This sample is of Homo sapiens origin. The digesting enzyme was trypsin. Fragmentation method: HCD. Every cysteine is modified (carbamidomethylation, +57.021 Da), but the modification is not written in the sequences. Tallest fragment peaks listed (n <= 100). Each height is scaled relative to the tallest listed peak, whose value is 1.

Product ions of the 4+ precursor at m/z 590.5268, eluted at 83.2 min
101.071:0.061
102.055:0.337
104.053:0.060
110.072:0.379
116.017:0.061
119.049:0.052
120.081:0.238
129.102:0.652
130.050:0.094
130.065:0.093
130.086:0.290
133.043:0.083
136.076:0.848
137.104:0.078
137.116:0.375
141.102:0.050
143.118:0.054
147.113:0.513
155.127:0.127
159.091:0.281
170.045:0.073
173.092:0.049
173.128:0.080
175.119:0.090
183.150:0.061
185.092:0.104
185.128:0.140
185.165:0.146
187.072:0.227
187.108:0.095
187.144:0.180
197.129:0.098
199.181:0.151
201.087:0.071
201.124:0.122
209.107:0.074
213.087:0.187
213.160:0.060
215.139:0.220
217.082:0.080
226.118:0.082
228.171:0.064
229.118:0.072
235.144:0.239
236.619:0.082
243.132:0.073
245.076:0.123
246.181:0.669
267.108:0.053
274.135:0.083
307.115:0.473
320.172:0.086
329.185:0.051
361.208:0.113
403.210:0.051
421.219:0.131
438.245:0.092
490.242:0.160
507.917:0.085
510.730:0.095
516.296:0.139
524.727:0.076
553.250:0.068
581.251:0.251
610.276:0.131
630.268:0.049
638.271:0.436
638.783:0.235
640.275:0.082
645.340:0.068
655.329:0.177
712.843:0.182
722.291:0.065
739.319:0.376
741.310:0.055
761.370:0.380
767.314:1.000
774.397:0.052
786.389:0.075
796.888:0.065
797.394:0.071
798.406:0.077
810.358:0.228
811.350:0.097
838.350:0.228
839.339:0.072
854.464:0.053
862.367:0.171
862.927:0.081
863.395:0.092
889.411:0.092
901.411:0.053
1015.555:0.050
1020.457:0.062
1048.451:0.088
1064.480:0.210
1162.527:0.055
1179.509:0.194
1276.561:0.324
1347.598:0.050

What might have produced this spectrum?
RYTCGEAPDYDRSQWLDVK
Est. probability: 99%

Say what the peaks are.
* 101.07 = imm(Q)
* 102.06 = imm(E)
* 129.10 = y(1)-H2O
* 130.09 = y(1)-NH3
* 133.04 = imm(C(cam))
* 136.08 = imm(Y)
* 147.11 = y(1)
* 159.09 = imm(W)
* 228.17 = y(2)-H2O
* 246.18 = y(2)
* 320.17 = b(2)
* 361.21 = y(3)
* 403.21 = b(3)-H2O
* 421.22 = b(3)
* 507.92 = y(12)³⁺
* 510.73 = y(17)⁴⁺
* 581.25 = b(4)
* 610.28 = a(5)
* 638.27 = b(5)
* 655.33 = y(10)²⁺
* 712.84 = y(11)²⁺
* 739.32 = a(6)
* 761.37 = y(12)²⁺
* 767.31 = b(6)
* 796.89 = y(13)²⁺
* 797.39 = y(13)²⁺ isotope
* 810.36 = a(7)
* 838.35 = b(7)
* 1020.46 = y(17)²⁺
* 1048.45 = b(17)-H2O²⁺